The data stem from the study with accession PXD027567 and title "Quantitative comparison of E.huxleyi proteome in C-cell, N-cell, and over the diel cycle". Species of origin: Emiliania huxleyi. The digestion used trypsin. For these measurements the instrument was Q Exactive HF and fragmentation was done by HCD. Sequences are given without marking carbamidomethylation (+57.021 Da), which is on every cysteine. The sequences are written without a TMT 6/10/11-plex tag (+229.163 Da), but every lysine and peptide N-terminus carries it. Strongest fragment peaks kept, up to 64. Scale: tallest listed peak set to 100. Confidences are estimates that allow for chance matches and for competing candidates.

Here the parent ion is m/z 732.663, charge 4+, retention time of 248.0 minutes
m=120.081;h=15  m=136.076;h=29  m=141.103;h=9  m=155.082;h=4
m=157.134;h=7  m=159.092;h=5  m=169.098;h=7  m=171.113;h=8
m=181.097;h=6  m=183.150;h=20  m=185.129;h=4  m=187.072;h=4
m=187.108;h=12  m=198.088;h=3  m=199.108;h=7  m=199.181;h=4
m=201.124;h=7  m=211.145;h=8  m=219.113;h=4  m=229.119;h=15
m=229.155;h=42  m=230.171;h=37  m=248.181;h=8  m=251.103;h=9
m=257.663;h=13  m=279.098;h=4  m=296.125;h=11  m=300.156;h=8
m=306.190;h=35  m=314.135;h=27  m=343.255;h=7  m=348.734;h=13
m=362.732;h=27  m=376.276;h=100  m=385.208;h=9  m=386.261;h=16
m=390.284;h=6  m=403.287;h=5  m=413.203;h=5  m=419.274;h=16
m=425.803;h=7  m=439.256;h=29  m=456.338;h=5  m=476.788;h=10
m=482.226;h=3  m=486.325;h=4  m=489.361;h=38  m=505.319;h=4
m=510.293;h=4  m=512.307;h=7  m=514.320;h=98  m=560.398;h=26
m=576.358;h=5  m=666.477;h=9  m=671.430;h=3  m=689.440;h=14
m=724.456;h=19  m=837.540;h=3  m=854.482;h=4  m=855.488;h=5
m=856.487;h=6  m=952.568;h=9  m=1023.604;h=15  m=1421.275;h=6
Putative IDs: {"GVQPLLDAIIDYMPAPTDVEAIK": "90%"}
Mods: only the fixed ones
Molecular formula: C128[13C]8H221N27[15N]2O39S
Calculated monoisotopic mass: 2926.6131 Da
Bond coverage: 10 of 22
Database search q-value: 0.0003
Protein's organism: Emiliania huxleyi
Assigned peaks: y1 = 376.276, y2 = 489.361, y3 = 560.398, y4 = 689.440, b2 = 386.261, b3 = 514.320, b5 = 724.456, b6 = 837.540, b7 = 952.568, b8 = 1023.604, y4-H2O = 671.430, a3 = 486.325, internal-PA-CO = 141.103, internal-AI-CO = 157.134, internal-PA = 169.098, internal-PT-CO = 171.113, internal-PT-H2O = 181.097, internal-PL-CO = 183.150, internal-AI = 185.129, internal-DA = 187.072, internal-PT = 199.108, internal-LD-CO = 201.124, internal-PL = 211.145, internal-LD = 229.119, internal-DY-CO = 251.103, internal-DY = 279.098, internal-PTD-H2O = 296.125, internal-LDA = 300.156, internal-PTD = 314.135, internal-PTDV = 413.203, internal-PLLD = 439.256, internal-PAPTD = 482.226, internal-PLLDA = 510.293, imm(Y) = 136.076, tag ion = 230.171